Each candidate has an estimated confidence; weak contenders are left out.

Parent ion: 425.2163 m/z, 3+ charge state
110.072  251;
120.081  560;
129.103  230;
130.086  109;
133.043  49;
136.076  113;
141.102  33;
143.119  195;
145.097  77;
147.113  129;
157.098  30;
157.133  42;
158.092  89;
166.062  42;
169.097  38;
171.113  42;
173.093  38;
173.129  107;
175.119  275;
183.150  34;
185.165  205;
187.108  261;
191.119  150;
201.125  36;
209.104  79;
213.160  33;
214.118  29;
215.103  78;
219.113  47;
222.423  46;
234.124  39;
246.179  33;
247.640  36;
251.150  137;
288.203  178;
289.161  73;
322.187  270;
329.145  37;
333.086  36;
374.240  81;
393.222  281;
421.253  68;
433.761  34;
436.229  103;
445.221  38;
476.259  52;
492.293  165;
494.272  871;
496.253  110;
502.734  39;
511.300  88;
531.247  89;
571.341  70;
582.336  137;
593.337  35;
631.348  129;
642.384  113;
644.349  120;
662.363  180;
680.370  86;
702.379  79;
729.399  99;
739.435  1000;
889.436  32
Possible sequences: {"VLGDC[Carbamidomethyl]FAHGGLK": 0.99}
Modified residues: carbamidomethylation on C5
Calculated monoisotopic mass: 1272.6285 Da
Error: -1.1 ppm
Share of listed intensity explained: 37%
Cleavages seen: 8 of 11
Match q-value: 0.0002
From protein: Peptide transporter PTR2 (SMACR_07567, A0A8S8ZVS7)
Position in protein: 312-323
Protein's organism: Sordaria macrospora
Interpreted peaks: y1+ 147.113, y4+ 374.240, y5+ 511.300, y6+ 582.336, y7+ 729.399, y8+ 889.436, y8++ 445.221, y9++ 502.734, y10++ 531.247, b2+ 213.160, y1-H2O+ 129.103, y1-NH3+ 130.086, y5-NH3+ 494.272, y5-NH3++ 247.640, a2+ 185.165, internal GDC[Carbamidomethyl] 333.086, Imm-H 110.072, Imm-F 120.081, Imm-C(cam) 133.043

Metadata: Species: Sordaria macrospora. Experimental condition: material: mycelium; medium: biomalt maize medium (BMM), liquid; time: 3 days growth; extract: anti-TagRFP-T pulldown, in-gel tryptic digest. Digest: trypsin. Instrument: Q Exactive HF. Where isotope peaks gave a fragment's charge, it was converted to its singly charged m/z.